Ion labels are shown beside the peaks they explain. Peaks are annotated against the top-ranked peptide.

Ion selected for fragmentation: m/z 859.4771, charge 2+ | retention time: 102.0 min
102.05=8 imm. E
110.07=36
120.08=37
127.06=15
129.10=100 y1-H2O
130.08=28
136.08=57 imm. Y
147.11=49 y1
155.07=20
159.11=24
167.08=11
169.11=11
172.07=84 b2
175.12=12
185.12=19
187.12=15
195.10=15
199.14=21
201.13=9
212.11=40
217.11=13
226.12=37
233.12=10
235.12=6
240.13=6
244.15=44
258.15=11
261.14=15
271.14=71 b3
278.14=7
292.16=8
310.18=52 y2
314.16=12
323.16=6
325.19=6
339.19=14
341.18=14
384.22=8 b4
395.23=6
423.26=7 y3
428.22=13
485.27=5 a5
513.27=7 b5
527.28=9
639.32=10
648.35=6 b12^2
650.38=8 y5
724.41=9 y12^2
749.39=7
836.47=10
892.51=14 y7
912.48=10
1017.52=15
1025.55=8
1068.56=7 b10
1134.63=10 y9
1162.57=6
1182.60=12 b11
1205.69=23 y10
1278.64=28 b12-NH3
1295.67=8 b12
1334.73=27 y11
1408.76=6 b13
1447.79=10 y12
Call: GNVIEANKLENLIYK (99%)
Mods: none
Formula: C77H128N20O24
Theoretical neutral mass: 1716.9410 Da
Mass error: -0.8 ppm
Share of listed intensity explained: 50%
Bonds covered: 11 of 14

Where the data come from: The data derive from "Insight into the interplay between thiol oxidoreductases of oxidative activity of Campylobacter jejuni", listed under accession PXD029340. Sample origin: Campylobacter jejuni subsp. jejuni 81116. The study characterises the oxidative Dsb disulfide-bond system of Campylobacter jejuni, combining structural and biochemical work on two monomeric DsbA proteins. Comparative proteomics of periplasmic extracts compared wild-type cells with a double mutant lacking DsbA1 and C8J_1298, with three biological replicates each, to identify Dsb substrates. Periplasmic extracts (TSE osmotic shock), TCA precipitation, TCEP reduction, MMTS blocking, trypsin digestion, Oasis SPE; nanoAcquity UPLC BEH C18 (160 min ACN gradient) coupled to Q Exactive; pooled samples also measured in three m/z ranges. enzyme=trypsin. Instrument | Q Exactive.